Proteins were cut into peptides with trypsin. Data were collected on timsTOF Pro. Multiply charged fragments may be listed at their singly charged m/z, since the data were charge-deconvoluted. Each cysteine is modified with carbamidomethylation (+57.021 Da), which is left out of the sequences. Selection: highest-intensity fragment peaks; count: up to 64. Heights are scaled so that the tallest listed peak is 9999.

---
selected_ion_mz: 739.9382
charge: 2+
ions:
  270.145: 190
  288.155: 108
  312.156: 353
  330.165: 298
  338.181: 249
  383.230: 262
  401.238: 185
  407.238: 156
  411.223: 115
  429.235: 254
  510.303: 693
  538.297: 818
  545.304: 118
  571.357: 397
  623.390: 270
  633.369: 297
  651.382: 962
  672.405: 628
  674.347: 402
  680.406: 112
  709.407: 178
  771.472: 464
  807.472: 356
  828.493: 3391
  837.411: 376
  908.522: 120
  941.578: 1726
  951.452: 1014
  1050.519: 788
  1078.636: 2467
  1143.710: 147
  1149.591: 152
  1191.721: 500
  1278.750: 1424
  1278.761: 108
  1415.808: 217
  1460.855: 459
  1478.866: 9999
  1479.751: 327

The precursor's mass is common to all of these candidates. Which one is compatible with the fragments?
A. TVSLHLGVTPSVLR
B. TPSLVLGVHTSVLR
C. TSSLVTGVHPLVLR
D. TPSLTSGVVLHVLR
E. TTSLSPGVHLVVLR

Final answer: A, TVSLHLGVTPSVLR. The matched b and y ions number 14 for A, 0 for B, 0 for C, 0 for D and 0 for E.

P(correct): 0.99
Fragment matches: 270.15 -> b3-H2O+ | 288.16 -> b3+ | 338.18 -> int(SLH) | 383.23 -> b4-H2O+ | 401.24 -> b4+ | 407.24 -> int(HLGV) | 510.30 -> a5+ | 538.30 -> b5+ | 571.36 -> y5+ | 623.39 -> a6+ | 633.37 -> b6-H2O+ | 651.38 -> b6+ | 672.41 -> y6+ | 680.41 -> y13-H2O++ | 771.47 -> y7+ | 807.47 -> b8+ | 828.49 -> y8+ | 908.52 -> b9+ | 941.58 -> y9+ | 1078.64 -> y10+ | 1191.72 -> y11+ | 1278.75 -> y12+ | 1478.87 -> precursor+